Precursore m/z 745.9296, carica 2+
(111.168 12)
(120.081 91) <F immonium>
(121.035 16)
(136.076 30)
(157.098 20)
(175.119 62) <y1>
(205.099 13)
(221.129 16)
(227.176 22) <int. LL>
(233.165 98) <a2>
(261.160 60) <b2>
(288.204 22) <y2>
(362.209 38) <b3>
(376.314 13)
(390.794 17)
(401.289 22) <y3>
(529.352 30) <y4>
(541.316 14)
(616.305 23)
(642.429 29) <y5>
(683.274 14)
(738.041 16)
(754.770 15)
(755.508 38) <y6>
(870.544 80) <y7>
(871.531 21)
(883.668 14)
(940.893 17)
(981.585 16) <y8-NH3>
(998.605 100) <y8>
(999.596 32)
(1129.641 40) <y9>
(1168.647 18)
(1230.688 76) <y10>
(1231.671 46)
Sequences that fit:
1. IFTMQDLLQLIR | 0.99
Mods: none | Precursor mass error: +8.0 ppm | Matched intensity: 69% | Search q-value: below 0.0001 | Source protein: Centriole and centriolar satellite protein OFD1 (Ofd1, Q80Z25) | Residues: 104-115 | Species: Mus musculus | Order not shown by the fragments: I1-F2

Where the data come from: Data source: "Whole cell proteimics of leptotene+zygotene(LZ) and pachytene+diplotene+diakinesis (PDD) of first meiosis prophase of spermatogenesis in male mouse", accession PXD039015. The sample derives from Mus musculus. The study asks how L-2-hydroxyglutarate made by the testis-specific lactate dehydrogenase C affects centromeres and heterochromatin during male meiosis. This dataset compares whole-cell proteomes of FACS-sorted leptotene/zygotene cells with pachytene/diplotene/diakinesis germ cells from reporter mouse testes, with five to six replicates per stage. The protein sample was treated with trypsin for digestion. Instrument: Q Exactive Plus (fragmentation by HCD).